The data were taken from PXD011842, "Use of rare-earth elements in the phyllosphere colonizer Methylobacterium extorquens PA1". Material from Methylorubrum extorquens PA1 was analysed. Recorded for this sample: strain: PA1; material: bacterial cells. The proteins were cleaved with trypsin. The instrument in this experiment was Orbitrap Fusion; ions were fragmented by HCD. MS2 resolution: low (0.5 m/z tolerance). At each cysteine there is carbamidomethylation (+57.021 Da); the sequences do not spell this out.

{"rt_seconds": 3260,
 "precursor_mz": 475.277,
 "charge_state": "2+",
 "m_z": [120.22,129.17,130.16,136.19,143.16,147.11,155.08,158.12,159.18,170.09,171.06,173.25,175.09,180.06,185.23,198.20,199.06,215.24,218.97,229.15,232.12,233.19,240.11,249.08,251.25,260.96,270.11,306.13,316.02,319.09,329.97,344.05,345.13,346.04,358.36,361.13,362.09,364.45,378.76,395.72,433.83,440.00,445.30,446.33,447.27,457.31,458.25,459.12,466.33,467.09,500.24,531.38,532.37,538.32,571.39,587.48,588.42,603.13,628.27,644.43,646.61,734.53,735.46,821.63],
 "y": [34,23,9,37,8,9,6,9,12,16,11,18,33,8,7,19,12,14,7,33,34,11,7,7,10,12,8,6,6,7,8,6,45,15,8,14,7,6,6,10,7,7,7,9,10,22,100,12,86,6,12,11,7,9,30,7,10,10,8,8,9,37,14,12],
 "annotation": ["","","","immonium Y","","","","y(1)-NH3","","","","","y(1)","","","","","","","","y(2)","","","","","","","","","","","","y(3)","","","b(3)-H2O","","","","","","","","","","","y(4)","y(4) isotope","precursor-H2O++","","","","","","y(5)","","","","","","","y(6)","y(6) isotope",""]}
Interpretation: QSYLLLGR, probability 0.99
Modified residues: none
Chemical formula: C43H72N12O12
Backbone bonds with an ion: 6 of 7
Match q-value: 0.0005
Neutral mass: 948.539 Da